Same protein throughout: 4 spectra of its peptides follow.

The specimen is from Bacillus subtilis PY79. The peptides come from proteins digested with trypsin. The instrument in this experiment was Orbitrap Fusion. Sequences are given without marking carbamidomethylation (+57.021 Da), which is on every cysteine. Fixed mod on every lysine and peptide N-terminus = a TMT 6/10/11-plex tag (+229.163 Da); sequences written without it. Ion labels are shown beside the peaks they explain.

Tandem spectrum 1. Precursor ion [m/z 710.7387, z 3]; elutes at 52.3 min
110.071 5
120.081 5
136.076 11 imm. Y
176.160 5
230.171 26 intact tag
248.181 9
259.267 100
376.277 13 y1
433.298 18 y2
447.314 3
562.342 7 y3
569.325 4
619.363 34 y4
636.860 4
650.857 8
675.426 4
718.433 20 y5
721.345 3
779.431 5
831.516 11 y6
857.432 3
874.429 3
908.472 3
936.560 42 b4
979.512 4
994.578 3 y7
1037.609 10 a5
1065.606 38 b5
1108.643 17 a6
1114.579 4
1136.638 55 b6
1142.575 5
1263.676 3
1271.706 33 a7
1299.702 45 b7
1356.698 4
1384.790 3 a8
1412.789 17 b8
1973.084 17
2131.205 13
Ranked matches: {"YKADEAYLVGEGK": "very high, 99%"}

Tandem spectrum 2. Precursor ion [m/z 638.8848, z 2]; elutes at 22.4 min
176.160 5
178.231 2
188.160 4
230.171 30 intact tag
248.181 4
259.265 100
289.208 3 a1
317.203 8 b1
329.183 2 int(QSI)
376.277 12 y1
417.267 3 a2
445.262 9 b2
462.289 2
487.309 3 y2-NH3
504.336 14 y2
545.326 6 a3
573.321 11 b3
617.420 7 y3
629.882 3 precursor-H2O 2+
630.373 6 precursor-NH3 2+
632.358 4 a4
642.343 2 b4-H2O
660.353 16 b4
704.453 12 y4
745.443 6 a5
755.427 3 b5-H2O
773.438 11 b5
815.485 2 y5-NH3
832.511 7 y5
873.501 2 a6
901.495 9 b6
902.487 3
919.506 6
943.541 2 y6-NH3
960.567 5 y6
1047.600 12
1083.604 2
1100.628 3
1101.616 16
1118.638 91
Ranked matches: {"SQQSIQK": "very high, 99%"}

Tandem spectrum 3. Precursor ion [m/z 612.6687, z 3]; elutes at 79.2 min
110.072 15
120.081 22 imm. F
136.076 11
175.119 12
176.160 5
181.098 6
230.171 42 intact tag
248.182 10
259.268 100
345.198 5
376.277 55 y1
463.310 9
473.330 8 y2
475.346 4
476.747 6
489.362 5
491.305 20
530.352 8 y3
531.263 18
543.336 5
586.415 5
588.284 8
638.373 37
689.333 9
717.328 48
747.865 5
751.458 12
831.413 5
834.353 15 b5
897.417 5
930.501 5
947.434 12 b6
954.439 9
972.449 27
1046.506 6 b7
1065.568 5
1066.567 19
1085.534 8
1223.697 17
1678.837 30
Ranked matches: {"CEEEGIVFIGPK": "high, 90%"}

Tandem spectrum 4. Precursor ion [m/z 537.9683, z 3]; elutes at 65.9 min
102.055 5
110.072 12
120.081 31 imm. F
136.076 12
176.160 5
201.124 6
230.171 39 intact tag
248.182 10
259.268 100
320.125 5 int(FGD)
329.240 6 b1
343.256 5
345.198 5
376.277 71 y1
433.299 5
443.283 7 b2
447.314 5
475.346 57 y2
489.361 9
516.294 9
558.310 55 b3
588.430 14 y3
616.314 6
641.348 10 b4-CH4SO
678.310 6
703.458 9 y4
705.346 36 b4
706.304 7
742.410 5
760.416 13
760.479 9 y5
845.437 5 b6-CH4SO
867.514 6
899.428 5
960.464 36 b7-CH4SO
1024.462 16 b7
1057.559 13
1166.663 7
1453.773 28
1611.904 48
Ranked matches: {"VNDM(ox)FGDIVK": "high, 90%"}

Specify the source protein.
Pyruvate carboxylase (pyc, Q9KWU4).

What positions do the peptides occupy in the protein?
SQQSIQK (2-8), YKADEAYLVGEGK (47-59), CEEEGIVFIGPK (100-111), VNDMFGDIVK (865-874).

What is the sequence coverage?
The sequence coverage is 42 of 1148 residues, equal to 4%.